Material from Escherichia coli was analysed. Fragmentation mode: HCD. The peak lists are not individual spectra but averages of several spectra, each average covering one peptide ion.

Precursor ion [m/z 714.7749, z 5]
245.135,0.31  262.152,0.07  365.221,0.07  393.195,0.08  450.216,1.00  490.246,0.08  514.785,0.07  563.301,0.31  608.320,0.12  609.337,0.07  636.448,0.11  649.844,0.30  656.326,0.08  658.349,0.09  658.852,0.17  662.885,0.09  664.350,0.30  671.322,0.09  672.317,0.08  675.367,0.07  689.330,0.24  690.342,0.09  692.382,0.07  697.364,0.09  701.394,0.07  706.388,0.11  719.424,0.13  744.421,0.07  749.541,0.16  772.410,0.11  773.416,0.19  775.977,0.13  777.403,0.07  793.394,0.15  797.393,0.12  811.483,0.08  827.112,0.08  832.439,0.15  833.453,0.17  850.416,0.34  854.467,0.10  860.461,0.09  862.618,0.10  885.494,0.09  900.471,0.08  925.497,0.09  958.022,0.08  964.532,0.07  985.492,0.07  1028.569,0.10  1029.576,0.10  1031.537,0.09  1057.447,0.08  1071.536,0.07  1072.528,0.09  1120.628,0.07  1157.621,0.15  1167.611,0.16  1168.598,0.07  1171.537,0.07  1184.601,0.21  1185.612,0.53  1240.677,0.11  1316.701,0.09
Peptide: MKDNTVPLKLIALLANGEFHSGEQLGETLGMSR
Reliability: highly likely
Runners-up: none
Modifications: none
Bonds covered: 11 of 32
Order not shown by the fragments: M1-V6, P7-A12, A15-E23, Q24-L25, S32-R33
Matched peaks: 262.152 = y2+, 393.195 = y3+, 450.216 = y4+, 563.301 = y5+, 636.448 = internal-PLKLIA, 662.885 = b12++, 664.350 = y6+, 671.322 = b6-H2O+, 672.317 = b6-H2O+ M+1, 689.330 = b6+, 690.342 = b6+ M+1, 775.977 = b14++, 793.394 = y7+, 827.112 = b23+++, 850.416 = y8+